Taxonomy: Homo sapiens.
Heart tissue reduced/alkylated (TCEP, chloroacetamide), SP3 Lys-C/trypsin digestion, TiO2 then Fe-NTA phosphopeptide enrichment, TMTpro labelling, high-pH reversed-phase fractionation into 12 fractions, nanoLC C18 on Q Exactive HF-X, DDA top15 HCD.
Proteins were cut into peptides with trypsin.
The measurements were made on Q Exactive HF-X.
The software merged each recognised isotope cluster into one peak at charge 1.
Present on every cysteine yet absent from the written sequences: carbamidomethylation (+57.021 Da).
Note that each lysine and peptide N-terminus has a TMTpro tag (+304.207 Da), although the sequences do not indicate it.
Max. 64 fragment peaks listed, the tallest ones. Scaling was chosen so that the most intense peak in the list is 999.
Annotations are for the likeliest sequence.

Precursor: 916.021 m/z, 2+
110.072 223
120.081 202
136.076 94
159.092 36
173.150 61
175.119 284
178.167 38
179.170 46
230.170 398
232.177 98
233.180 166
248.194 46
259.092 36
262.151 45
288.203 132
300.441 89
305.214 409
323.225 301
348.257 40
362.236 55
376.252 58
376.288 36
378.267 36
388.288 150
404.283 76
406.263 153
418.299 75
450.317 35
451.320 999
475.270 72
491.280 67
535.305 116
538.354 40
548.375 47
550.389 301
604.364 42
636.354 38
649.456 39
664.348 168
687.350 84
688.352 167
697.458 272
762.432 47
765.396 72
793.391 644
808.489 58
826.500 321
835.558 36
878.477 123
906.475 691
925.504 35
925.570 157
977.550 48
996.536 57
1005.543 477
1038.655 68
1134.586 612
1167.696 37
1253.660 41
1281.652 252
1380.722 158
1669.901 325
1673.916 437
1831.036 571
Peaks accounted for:
451.320 y1 +K
550.389 y2 +V
697.458 y3 +F
826.500 y4 +E
925.570 y5 +V
1038.655 y6 +L
1167.696 y7 +E
406.263 b1 +T
535.305 b2 +E
664.348 b3 +E
793.391 b4 +E
906.475 b5 +L
1005.543 b6 +V
1134.586 b7 +E
1281.652 b8 +F
1380.722 b9 +V
808.489 y4-H2O
378.267 a1
636.354 a3
765.396 a4
878.477 a5
977.550 a6
1253.660 a8
1831.036 precursor
259.092 internal-EE
120.081 immonium F
305.214 tag ion
Proposed peptide: TEEELVEFVK, high, 99%
Mods: only the fixed ones
Molecular formula: C71[13C]14H137N13[15N]4O26
From protein: Calsequestrin-2 (CASQ2, O14958)
Residues: 233-242
Organism: Homo sapiens
Order not fixed by the main ion series: none